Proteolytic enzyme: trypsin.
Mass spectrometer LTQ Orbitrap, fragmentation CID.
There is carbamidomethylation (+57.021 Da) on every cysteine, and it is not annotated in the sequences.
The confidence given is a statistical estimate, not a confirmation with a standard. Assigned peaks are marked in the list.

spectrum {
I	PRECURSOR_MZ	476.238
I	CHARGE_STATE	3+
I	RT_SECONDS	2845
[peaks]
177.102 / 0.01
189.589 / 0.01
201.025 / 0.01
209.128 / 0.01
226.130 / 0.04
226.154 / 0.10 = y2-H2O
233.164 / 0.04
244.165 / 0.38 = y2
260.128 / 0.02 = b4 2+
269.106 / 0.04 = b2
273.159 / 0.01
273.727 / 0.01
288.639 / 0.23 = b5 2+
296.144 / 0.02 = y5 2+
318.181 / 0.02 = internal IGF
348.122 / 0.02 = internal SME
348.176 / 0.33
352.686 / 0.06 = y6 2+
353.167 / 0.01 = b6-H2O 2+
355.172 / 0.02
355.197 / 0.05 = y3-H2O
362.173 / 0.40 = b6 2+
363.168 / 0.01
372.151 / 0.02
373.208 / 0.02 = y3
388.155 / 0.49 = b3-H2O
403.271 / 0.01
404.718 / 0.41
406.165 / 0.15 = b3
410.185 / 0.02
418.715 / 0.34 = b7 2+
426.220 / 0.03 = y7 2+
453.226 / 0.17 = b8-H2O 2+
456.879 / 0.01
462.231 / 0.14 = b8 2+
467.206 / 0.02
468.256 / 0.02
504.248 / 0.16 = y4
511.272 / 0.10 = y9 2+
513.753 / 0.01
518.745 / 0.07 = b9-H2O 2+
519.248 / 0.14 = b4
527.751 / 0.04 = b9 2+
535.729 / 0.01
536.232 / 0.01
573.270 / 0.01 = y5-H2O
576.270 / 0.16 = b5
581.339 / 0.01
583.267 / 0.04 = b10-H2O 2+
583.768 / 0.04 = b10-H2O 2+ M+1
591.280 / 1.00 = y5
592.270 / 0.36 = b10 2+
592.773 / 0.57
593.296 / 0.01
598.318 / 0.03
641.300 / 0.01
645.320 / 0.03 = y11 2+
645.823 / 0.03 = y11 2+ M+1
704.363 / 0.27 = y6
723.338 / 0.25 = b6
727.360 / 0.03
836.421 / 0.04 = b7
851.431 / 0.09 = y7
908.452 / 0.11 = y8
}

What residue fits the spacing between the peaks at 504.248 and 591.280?
Delta = 87.032; match: serine (S) (residue mass 87.032).

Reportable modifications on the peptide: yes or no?
No modification to report.

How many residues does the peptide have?
A total of 12 residues.

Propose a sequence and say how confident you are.
HMHIGFISMEPK (very high, 99%)

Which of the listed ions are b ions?
b2, b3, b4, b5, b6, b7, b8, b9 and b10.

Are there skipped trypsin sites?
Zero missed sites.